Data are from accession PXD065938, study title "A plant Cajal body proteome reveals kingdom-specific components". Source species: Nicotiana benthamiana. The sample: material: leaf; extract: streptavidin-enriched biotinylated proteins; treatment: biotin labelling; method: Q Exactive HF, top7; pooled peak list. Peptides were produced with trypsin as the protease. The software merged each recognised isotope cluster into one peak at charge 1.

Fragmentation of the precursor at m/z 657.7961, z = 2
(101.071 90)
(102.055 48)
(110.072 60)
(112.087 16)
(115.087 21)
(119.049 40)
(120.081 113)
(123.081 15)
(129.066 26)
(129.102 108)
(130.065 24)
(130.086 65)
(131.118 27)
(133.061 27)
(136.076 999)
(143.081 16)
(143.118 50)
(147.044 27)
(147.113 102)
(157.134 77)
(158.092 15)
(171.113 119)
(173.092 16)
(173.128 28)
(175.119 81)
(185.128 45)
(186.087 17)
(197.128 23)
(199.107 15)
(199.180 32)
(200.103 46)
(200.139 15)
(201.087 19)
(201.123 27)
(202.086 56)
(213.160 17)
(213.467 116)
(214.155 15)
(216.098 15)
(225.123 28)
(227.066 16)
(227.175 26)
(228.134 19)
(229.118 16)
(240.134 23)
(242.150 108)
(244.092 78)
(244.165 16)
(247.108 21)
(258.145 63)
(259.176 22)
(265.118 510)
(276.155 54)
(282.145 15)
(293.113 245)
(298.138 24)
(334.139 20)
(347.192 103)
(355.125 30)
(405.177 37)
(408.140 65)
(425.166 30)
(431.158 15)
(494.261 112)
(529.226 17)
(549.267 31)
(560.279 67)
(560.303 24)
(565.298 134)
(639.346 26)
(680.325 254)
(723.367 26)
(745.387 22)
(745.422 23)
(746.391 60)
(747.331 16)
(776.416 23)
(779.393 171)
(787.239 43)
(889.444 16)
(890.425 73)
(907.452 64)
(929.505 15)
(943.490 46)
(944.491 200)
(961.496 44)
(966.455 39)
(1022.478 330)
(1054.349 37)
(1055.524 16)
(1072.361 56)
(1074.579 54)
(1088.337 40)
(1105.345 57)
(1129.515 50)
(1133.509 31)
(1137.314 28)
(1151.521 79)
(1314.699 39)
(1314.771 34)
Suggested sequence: YEDQVDAFAEK
Match confidence: confident, 99%
Could also be: n/a
Modified residues: none; Molecular formula: C58H83N13O22; Precursor error: +0.1 ppm; Cleavages seen: 10 of 10; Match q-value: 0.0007
Ion assignments: 147.113: y1 | 276.155: y2 | 347.192: y3 | 494.261: y4 | 565.298: y5 | 680.325: y6 | 779.393: y7 | 907.452: y8 | 1022.478: y9 | 1151.521: y10 | 293.113: b2 | 408.140: b3 | 129.102: y1-H2O | 130.086: y1-NH3 | 258.145: y2-H2O | 889.444: y8-H2O | 890.425: y8-NH3 | 1133.509: y10-H2O | 265.118: a2 | 173.092: int(AE-CO) | 200.139: int(QV-CO) | 201.087: int(AE) | 216.098: int(DQ-CO) | 228.134: int(QV) | 244.092: int(DQ) | 334.139: int(DAF) | 405.177: int(DAFA) | 101.071: immonium Q | 102.055: immonium E | 120.081: immonium F | 136.076: immonium Y